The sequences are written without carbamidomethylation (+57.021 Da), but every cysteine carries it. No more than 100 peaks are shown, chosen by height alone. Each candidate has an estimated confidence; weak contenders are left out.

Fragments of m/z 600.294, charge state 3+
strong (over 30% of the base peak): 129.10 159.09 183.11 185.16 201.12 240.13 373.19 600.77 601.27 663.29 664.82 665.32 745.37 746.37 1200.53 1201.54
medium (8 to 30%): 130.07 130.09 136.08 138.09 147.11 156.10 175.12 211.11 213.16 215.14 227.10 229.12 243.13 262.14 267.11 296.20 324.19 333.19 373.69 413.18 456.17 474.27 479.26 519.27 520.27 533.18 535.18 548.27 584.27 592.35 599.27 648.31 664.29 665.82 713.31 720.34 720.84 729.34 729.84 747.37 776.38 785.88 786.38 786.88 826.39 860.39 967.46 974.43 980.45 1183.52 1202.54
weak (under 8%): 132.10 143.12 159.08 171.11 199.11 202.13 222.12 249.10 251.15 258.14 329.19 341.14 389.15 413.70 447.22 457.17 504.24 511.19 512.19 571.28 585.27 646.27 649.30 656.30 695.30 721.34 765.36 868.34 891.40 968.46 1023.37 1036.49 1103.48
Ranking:
  EVIEKPENDPEWWK, probability 99%
Mods: none
Calculated mass: 1797.8574 Da
Intensity explained: 68%
Backbone bonds with an ion: 12 of 13
Neutral mass: 1797.860 Da
Order not shown by the fragments: E1-V2
Peak identities: y1-H2O 129.10 | y1-NH3 130.09 | y1 147.11 | immonium W 159.09 | internal-VI-CO 185.16 | internal-PE-CO 199.11 | a2 201.12 | a2 isotope 202.13 | b2-H2O 211.11 | internal-VI 213.16 | internal-IE-CO 215.14 | internal-PE 227.10 | b2 229.12 | internal-EK-H2O 240.13 | internal-IE 243.13 | internal-EK 258.14 | b3-H2O 324.19 | y2 333.19 | internal-PEN 341.14 | y5++ 373.19 | y5++ isotope 373.69 | internal-PEW 413.18 | internal-PEND 456.17 | internal-PEND isotope 457.17 | y3 519.27 | y3 isotope 520.27 | internal-PEWW 599.27 | y4 648.31 | y10-NH3++ 656.30 | y10++ 664.82 | y10++ isotope 665.32 | y10++ 2nd isotope 665.82 | y11-H2O++ 720.34 | y11-H2O++ isotope 720.84 | y11-H2O++ 2nd isotope 721.34 | y11++ 729.34 | y11++ isotope 729.84 | y5 745.37 | y5 isotope 746.37 | y5 2nd isotope 747.37 | y12++ 785.88 | y12++ isotope 786.38 | y12++ 2nd isotope 786.88 | y6 860.39 | y7 974.43 | b9-H2O 1036.49 | y8 1103.48 | y9-NH3 1183.52 | y9 1200.53 | y9 isotope 1201.54 | y9 2nd isotope 1202.54

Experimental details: The sample was prepared from Homo sapiens. The sample: material: peripheral blood mononuclear cell nuclear extract; treatment: none (nuclear proteome); extract: nuclear extract, FASP digest; method: label-free, SAX fractionation; fraction: SAX pH 3. Fragmentation was done with HCD.